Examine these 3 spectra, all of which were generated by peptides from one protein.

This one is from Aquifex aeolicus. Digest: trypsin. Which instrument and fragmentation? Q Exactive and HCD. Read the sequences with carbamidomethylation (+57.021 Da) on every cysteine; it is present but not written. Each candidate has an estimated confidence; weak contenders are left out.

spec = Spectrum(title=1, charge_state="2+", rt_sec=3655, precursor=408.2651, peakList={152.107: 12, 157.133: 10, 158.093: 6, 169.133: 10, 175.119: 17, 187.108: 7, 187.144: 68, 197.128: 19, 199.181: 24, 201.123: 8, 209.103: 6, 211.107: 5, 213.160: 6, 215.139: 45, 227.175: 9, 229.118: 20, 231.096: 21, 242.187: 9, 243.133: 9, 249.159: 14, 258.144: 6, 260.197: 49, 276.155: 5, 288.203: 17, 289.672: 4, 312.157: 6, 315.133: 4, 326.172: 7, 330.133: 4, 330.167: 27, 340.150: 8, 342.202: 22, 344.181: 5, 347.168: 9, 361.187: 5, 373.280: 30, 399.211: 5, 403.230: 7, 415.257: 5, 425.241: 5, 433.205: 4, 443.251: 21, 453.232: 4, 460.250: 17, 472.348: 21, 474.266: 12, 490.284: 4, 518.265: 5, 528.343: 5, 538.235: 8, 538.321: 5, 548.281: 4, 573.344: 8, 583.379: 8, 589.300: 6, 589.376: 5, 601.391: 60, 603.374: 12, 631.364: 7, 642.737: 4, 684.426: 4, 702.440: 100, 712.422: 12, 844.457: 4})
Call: LTEVILK 99%
Labelled peaks:
ion	m/z
a2	187.144
b2-H2O	197.128
int. IL-CO	199.181
int. EV-CO	201.123
int. EV-H2O	211.107
int. VI	213.160
b2	215.139
int. IL	227.175
int. EV	229.118
int. TE	231.096
y2-H2O	242.187
y2	260.197
int. TEV-H2O	312.157
b3-H2O	326.172
int. TEV	330.167
int. EVI	342.202
b3	344.181
y3	373.280
a4	415.257
b4-H2O	425.241
b4	443.251
y4	472.348
b5-H2O	538.321
y5-H2O	583.379
y5	601.391
y6-H2O	684.426
y6	702.440

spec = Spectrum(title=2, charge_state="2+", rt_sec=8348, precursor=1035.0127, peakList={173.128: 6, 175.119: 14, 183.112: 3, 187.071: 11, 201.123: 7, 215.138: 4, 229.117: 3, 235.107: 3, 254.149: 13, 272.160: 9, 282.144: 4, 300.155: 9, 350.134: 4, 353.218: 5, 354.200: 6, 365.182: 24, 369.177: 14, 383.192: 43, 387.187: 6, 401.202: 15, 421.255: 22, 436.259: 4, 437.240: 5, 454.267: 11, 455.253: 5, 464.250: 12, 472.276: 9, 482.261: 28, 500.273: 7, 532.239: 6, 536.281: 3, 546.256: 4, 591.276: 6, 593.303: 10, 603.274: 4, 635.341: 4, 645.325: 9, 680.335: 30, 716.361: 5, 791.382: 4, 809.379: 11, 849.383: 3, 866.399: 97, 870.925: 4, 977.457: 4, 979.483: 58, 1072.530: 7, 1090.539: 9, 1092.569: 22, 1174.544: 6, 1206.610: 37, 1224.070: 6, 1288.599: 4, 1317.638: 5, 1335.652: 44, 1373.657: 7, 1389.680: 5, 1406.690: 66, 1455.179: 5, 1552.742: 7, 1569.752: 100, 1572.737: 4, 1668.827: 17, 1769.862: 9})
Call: EGITVYAENLIGESGDFVR 99%
Labelled peaks:
ion	m/z
int. TV-CO	173.128
y1	175.119
int. TV-H2O	183.112
b2	187.071
int. TV	201.123
int. IT	215.138
int. YA	235.107
a3	272.160
b3-H2O	282.144
b3	300.155
b4-H2O	383.192
int. IGES	387.187
b4	401.202
y3	421.255
a5	472.276
b5-H2O	482.261
b5	500.273
y4	536.281
y5	593.303
b6-H2O	645.325
y6	680.335
b7-H2O	716.361
y7	809.379
y8	866.399
b9	977.457
y9	979.483
b10-H2O	1072.530
b10	1090.539
y10	1092.569
y11	1206.610
y12-H2O	1317.638
y12	1335.652
b13	1389.680
y13	1406.690
y14	1569.752
y15	1668.827
y16	1769.862

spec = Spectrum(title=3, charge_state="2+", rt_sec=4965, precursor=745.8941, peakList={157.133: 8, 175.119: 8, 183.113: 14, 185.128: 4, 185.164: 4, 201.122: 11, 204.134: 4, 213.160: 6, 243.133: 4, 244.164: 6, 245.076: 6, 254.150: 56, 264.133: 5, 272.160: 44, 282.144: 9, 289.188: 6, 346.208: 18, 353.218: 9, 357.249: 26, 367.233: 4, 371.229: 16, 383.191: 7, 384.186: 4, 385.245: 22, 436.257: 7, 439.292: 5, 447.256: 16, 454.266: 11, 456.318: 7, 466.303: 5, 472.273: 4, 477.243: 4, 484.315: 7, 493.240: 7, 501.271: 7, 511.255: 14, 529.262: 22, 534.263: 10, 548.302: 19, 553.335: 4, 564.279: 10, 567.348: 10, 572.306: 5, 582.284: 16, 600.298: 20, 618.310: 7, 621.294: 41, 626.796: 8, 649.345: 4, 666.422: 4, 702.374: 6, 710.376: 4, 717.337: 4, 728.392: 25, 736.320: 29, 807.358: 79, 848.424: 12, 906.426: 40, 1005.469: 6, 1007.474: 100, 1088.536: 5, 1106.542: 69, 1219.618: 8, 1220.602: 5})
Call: LSAIVTVADSGGSTGR 99%
Labelled peaks:
ion	m/z
int. AI-CO	157.133
y1	175.119
b2-H2O	183.113
int. AI	185.128
int. IV-CO	185.164
b2	201.122
int. IV	213.160
a3	244.164
b3-H2O	254.150
b3	272.160
a4	357.249
b4-H2O	367.233
int. SAIV	371.229
b4	385.245
a5	456.318
b5-H2O	466.303
y5	477.243
b5	484.315
y6	534.263
b6-H2O	567.348
y7	621.294
b7-H2O	666.422
y8	736.320
y9	807.358
y10	906.426
y11	1007.474
y12-H2O	1088.536
y12	1106.542
y13	1219.618

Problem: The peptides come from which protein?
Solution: Putative gluconeogenesis factor (aq_778, O66974).

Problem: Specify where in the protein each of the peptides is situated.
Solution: LSAIVTVADSGGSTGR (33-48), EGITVYAENLIGESGDFVR (288-306), LTEVILK (312-318).

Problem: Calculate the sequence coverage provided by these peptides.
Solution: The sequence coverage is 42 of 328 residues, equal to 13%.